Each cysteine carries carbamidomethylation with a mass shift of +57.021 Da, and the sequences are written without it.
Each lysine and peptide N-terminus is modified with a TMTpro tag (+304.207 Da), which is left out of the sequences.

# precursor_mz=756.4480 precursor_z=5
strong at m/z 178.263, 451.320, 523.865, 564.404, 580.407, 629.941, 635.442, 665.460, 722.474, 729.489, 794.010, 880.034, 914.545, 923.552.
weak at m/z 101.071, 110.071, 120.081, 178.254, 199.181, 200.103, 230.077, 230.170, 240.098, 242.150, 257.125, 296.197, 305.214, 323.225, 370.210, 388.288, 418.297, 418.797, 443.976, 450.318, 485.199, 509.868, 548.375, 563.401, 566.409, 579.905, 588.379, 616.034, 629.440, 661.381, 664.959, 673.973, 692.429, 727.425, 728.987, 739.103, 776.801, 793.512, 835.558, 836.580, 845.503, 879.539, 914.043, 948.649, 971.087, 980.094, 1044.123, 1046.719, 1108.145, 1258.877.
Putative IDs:
- KVPILVAQEGDSLQQLNDSSVIISALK	near certain
Mods: only the fixed ones; Calculated mass: 3777.2073 Da; Explained intensity: 75%; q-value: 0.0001; From protein: Prostaglandin E synthase 2 (Ptges2, Q8BWM0); Precursor neutral mass: 3777.204 Da
Fragment annotation: 451.32 y(1), 564.40 y(2), 635.44 y(3), 722.47 y(4), 835.56 y(5), 948.65 y(6), 836.58 b(2), 418.80 b(2)^2, 1046.72 b(4), 523.87 b(4)^2, 580.41 b(5)^2, 1258.88 b(6), 629.94 b(6)^2, 665.46 b(7)^2, 729.49 b(8)^2, 794.01 b(9)^2, 880.03 b(11)^2, 923.55 b(12)^2, 980.09 b(13)^2, 1044.12 b(14)^2, 1108.15 b(15)^2, 914.55 b(12)-18^2, 971.09 b(13)-18^2, 200.10 int(AQ), 230.08 int(ND), 242.15 int(LQ), 257.13 int(QQ), 370.21 int(LQQ), 101.07 Imm-Q, 305.21 tag ion

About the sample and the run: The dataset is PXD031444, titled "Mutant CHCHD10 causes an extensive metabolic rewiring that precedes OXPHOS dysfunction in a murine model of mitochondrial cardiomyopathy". Species of origin: Mus musculus. Conditions of this sample: material: heart. Digested with trypsin. How were the spectra acquired? On Orbitrap Fusion Lumos, using HCD.